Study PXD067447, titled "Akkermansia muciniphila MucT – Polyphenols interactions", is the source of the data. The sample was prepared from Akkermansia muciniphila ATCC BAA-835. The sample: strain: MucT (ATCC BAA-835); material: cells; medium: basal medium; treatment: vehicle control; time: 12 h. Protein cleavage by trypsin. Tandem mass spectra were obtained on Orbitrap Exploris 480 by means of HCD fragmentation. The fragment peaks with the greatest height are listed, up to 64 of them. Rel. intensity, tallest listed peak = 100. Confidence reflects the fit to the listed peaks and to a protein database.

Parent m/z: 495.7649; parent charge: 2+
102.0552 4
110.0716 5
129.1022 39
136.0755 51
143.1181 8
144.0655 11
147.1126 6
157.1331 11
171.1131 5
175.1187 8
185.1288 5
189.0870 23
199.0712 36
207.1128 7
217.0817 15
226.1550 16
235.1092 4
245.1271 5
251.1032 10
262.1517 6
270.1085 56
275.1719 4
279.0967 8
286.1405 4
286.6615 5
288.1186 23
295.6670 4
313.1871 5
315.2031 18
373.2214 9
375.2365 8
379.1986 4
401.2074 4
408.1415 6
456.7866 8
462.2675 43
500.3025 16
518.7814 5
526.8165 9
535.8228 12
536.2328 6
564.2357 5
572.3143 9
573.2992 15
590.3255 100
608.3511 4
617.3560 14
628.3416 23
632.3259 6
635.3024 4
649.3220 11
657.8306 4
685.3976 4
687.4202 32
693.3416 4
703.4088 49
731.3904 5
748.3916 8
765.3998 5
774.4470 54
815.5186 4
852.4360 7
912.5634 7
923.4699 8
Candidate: DTAIQSLSR - high, 99%
PTMs: none
Elemental formula: C40H71N13O16
Backbone bonds with an ion: 7 of 8
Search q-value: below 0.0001
From protein: Sel1 domain protein repeat-containing protein (Amuc_2163, B2UPU2)
Position in protein: 238-246
Precursor neutral mass: 989.515 Da
Residues whose order the peaks leave open: D1-T2
Fragment assignments:
  157.13 int(AI-CO)
  175.12 y1
  185.13 int(AI)
  189.09 a2
  199.07 b2-H2O
  217.08 b2
  245.13 y2-NH3
  262.15 y2
  270.11 b3-H2O
  286.66 y5-H2O^2+
  288.12 b3
  295.67 y5^2+
  313.19 int(AIQ)
  375.24 y3
  401.21 b4
  462.27 y4
  572.31 y5-H2O
  573.30 y5-NH3
  590.33 y5
  685.40 y6-H2O
  703.41 y6
  774.45 y7
Apparently also in the isolation window: IKDYEVYASPKPFKPAK/4 at m/z 496.03, with y1 147.11, y3 315.20, b5 649.32, y6 687.42, b6 748.39, y7 815.52, y8 912.56